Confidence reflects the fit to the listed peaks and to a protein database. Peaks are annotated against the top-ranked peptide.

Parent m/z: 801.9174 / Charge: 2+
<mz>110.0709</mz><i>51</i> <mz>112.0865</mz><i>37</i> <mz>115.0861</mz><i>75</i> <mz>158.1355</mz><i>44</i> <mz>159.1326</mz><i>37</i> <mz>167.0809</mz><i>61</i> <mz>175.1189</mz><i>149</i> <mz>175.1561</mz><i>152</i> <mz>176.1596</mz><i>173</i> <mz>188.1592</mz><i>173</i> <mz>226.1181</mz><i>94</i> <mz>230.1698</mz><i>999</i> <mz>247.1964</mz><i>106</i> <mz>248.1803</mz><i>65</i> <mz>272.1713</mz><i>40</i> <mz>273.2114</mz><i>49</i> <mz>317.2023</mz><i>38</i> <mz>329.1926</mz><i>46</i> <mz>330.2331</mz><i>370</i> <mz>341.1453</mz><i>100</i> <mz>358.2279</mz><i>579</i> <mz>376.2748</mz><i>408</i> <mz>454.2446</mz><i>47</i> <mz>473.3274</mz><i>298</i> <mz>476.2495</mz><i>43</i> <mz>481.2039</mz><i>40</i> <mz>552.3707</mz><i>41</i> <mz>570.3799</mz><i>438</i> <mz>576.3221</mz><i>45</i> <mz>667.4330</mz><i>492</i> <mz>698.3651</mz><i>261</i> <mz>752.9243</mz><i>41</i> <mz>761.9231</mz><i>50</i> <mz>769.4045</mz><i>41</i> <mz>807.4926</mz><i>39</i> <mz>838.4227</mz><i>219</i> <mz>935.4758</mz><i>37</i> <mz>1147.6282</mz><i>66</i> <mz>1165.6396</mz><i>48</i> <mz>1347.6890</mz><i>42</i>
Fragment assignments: 376.2748 y1 | 473.3274 y2 | 570.3799 y3 | 667.4330 y4 | 358.2279 b1 | 698.3651 b4 | 769.4045 b5 | 552.3707 y3-18 | 807.4926 y6-98 | 1147.6282 y9-98 | 838.4227 b6-98 | 935.4758 b7-98 | 330.2331 a1 | 752.9243 precursor-98^2 | 226.1181 internal-PQ | 341.1453 internal-PQD | 230.1698 whole tag
Matches:
#1 (tmt)-QPQDAS(ph)PPPK(tmt), 99%
Formula: C62[13C]8H114N15[15N]2O23P; Monoisotopic mass: 1601.8220 Da; Precursor mass error: -1.1 ppm; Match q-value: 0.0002; Protein: Dynamin-binding protein (DNMBP, Q6XZF7); Location: 1402-1411; Neutral mass: 1601.820 Da; Stretches of unproven order: P2-D4

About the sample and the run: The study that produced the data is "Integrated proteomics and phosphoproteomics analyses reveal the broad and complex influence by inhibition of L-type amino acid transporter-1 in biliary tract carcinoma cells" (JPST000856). The specimen is from Homo sapiens. Sample details: strain: KKU-100; material: biliary tract cancer cells; extract: IMAC phosphopeptide enrichment. Digestion enzyme: trypsin. The instrument used was Q Exactive.